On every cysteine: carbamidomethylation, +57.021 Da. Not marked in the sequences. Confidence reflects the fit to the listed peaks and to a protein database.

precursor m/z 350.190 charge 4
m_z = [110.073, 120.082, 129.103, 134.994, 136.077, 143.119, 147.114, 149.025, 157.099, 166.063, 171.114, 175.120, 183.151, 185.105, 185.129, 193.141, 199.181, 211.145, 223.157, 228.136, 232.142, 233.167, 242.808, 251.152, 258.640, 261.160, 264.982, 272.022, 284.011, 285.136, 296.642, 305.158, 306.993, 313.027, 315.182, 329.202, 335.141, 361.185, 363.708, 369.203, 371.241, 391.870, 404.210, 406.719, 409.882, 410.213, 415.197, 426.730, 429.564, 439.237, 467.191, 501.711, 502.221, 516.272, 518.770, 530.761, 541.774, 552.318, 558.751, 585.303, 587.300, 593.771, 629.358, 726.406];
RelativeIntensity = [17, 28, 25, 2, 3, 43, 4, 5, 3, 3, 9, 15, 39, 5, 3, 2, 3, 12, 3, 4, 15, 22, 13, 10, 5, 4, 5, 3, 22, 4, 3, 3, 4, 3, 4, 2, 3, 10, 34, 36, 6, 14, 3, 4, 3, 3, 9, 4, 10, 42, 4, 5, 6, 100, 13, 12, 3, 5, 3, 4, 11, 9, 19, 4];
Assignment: GLKDNGSPIFHGR (99%)
Mods: none
Formula: C61H96N20O18
Theoretical neutral mass: 1396.7211 Da
Matched intensity: 62%
Bonds covered: 8 of 12
Source protein: Protein tyrosine phosphatase domain-containing protein 1 (PTPDC1, A2A3K4)
Organism: Homo sapiens
Fragment matches: 175.120 is y1 +R; 232.142 is y2 +G; 369.203 is y3 +H; 185.105 is y3++; 516.272 is y4 +F; 258.640 is y4++; 629.358 is y5 +I; 315.182 is y5++; 726.406 is y6 +P; 363.708 is y6++; 242.808 is y6+++; 409.882 is y11+++; 171.114 is b2 +GL; 585.303 is b6; 426.730 is y8-H2O++; 143.119 is a2; 183.151 is int. PI-CO; 211.145 is int. PI; 233.167 is int. IF-CO; 261.160 is int. IF; 285.136 is int. FH; 415.197 is int. KDNG; 110.073 is imm(H); 120.082 is imm(F); 410.213 is y11+++ isotope

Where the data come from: Sample: Homo sapiens. These are HCD spectra.